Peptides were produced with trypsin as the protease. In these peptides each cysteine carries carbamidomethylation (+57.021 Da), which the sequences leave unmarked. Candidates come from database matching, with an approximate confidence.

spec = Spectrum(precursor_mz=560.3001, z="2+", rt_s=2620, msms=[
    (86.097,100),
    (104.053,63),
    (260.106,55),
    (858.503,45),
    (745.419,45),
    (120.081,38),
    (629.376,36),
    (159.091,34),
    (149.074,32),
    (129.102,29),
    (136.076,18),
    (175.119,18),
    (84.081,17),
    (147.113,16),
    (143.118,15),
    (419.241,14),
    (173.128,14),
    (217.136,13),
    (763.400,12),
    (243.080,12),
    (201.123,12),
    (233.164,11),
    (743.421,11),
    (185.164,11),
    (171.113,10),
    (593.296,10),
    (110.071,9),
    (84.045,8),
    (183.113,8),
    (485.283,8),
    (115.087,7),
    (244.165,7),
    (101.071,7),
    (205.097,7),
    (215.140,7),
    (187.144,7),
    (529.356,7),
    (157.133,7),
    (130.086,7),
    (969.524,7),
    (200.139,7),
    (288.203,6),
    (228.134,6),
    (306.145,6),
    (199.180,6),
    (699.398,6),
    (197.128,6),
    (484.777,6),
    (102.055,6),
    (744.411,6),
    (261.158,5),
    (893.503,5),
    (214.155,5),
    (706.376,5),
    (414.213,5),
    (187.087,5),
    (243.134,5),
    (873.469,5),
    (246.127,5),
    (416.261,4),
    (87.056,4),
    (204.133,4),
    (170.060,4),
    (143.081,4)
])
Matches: {"FGTANPIPFR": "confident"}
Modified residues: none; Formula: C53H78N14O13; Calculated monoisotopic mass: 1118.5873 Da; Share of listed intensity explained: 26%; Backbone bonds with an ion: 6 of 9; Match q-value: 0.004; Neutral mass: 1118.586 Da; Order taken from the database: F1-G2, P6-I7, P8-F9
Assigned peaks:
imm L/I 86.10
imm N 87.06
imm F 120.08
y1 175.12
b2-H2O 187.09
b2 205.10
b3 306.15
y3 419.24
y5 629.38
y6 743.42